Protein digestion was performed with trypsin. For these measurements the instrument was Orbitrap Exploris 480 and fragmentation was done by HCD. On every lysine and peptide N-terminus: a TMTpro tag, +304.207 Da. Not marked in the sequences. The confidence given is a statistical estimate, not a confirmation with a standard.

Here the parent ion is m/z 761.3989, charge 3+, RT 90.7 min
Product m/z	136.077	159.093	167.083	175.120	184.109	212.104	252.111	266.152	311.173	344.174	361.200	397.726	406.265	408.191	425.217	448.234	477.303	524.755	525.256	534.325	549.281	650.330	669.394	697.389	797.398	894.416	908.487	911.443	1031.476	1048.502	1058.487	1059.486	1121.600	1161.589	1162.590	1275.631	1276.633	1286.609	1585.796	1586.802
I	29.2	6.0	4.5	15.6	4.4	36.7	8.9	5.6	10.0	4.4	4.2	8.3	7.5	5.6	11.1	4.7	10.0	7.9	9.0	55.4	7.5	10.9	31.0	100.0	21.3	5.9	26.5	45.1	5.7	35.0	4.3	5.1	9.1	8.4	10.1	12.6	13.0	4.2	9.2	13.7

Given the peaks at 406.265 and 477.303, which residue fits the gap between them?
Gap: 71.038 | Match: alanine (A) | Residue mass: 71.037

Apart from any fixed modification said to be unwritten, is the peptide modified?
No reportable modification.

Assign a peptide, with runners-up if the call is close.
TAGYPNVNIHNFTTSWR (very high, 99%)

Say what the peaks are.
- immonium Y, 136.077
- immonium W, 159.093
- y1+, 175.120
- int(PN-CO), 184.109
- int(PN), 212.104
- int(HN), 252.111
- int(PNV), 311.173
- y2-NH3+, 344.174
- y2+, 361.200
- b1+, 406.265
- int(PNVN), 425.217
- y3+, 448.234
- b2+, 477.303
- y8++, 524.755
- y8++ isotope, 525.256
- b3+, 534.325
- y4+, 549.281
- y5+, 650.330
- a4+, 669.394
- b4+, 697.389
- y6+, 797.398
- y7-NH3+, 894.416
- b6+, 908.487
- y7+, 911.443
- y8-NH3+, 1031.476
- y8+, 1048.502
- b8+, 1121.600
- y9+, 1161.589
- y9+ isotope, 1162.590
- y10+, 1275.631
- y10+ isotope, 1276.633
- y13+, 1585.796
- y13+ isotope, 1586.802

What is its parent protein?
Spectrin beta chain, non-erythrocytic 1 (Sptbn1, Q62261), residues 187 to 203.

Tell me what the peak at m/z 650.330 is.
Peak at m/z 650.330, assigned y5+: the last 5 residues (TTSWR), charge 1+.

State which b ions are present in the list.
b1, b2, b3, b4, b6 and b8.